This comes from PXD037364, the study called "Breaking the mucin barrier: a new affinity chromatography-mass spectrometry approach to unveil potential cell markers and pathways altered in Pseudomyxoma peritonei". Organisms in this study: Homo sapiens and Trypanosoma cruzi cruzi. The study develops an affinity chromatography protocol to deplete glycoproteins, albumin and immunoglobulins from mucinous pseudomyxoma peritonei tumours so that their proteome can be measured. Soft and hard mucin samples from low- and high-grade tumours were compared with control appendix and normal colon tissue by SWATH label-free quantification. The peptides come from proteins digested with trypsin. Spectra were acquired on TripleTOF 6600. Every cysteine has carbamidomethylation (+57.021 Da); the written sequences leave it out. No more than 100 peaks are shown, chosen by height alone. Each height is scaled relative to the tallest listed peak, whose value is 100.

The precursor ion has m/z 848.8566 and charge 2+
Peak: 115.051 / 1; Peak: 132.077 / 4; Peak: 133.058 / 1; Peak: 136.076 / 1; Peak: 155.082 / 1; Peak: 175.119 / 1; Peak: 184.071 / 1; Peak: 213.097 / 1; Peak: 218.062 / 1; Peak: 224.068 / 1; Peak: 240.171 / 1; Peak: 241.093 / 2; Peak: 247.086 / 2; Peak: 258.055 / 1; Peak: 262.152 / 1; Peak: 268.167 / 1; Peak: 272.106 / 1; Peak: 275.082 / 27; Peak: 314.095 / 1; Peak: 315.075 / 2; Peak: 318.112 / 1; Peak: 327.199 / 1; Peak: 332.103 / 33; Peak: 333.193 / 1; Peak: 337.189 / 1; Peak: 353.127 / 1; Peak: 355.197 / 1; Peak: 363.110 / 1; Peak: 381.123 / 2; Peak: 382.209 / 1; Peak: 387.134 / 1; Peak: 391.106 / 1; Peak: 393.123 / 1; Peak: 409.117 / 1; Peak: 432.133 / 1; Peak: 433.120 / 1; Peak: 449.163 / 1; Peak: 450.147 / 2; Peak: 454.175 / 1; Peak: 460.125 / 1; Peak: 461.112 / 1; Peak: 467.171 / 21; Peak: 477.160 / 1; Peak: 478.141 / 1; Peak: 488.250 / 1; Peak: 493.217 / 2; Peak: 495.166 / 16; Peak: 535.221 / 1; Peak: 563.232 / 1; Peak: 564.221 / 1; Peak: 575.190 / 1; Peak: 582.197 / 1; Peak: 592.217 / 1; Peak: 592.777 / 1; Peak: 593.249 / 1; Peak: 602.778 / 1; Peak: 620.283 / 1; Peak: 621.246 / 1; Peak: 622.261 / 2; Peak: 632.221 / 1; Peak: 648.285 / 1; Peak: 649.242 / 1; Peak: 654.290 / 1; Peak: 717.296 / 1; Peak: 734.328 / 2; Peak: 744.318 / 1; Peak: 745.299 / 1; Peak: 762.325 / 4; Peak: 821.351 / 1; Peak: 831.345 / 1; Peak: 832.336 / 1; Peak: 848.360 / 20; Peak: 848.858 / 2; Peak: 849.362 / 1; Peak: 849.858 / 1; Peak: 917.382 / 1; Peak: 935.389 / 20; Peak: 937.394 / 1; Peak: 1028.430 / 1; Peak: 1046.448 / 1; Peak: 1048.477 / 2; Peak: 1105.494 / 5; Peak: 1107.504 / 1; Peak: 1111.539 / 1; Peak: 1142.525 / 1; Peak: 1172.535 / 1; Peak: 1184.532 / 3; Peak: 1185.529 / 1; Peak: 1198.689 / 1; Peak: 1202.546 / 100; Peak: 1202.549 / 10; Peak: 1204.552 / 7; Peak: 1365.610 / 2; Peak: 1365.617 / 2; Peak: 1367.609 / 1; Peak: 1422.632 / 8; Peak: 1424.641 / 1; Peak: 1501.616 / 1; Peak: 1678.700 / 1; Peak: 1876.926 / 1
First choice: NCGYPGISPEECASR (confidence 0.99)
PTMs: only the fixed ones; Chemical formula: C68H105N21O26S2; Precursor error: +0.3 ppm; Explained intensity: 79%; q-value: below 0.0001; Neutral mass: 1695.699 Da; Order not shown by the fragments: N1-C2, S8-E10, C12-A13
Fragment ions: y11+ at 1202.546, b3+ at 332.103, b2+ at 275.082, a4+ at 467.171, y8+ at 935.389, b4+ at 495.166, y13+ at 1422.632, y10+ at 1105.494, b7+ at 762.325, y11-H2O+ at 1184.532, b3-NH3+ at 315.075, y9+ at 1048.477, a7+ at 734.328, prec++ at 848.858, y12+ at 1365.610, internal-CGY at 381.123, y4+ at 493.217, a2+ at 247.086, y5+ at 622.261, prec++ isotope at 849.362, b8-H2O+ at 831.345, internal-PGIS at 355.197, b4-NH3+ at 478.141, b2-NH3+ at 258.055, imm(Y) at 136.076, b7-NH3+ at 745.299, b6+ at 649.242, a5+ at 564.221, y11-H2O+ isotope at 1185.529, internal-PGI at 268.167, b5+ at 592.217, internal-PG at 155.082, y8-H2O+ at 917.382, y1+ at 175.119, y2+ at 262.152, b3-H2O+ at 314.095, b8-NH3+ at 832.336, b4-H2O+ at 477.160, prec++ 2nd isotope at 849.858, b5-NH3+ at 575.190, b7-H2O+ at 744.318, a6+ at 621.246, y11-H2O++ at 592.777